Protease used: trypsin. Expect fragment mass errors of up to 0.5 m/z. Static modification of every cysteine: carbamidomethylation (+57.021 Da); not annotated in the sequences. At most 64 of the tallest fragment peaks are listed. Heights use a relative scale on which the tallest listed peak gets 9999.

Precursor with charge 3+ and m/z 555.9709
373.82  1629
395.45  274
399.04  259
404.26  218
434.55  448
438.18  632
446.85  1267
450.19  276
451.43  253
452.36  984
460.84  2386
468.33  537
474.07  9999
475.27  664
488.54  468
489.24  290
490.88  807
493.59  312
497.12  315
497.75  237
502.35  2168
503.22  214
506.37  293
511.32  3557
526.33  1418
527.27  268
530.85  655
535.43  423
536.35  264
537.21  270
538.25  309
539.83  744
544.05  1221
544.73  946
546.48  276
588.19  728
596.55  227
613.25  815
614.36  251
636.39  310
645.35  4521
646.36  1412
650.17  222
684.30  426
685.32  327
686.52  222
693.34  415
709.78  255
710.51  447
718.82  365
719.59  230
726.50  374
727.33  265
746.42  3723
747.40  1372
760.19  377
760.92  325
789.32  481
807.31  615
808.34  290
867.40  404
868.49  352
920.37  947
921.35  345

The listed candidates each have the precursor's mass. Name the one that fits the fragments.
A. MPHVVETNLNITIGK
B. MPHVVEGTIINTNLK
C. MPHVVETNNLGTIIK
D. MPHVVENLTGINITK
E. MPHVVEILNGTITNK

Chosen: D (MPHVVENLTGINITK).

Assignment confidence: 0.99
Annotated peaks: y_7++ at 373.82 | b_8++ at 460.84 | b_9-H2O++ at 502.35 | b_9++ at 511.32 | y_6+ at 645.35 | y_6+ M+1 at 646.36 | b_6+ at 693.34 | y_7+ at 746.42 | y_7+ M+1 at 747.40 | b_7+ at 807.31 | b_7+ M+1 at 808.34 | b_8+ at 920.37 | b_8+ M+1 at 921.35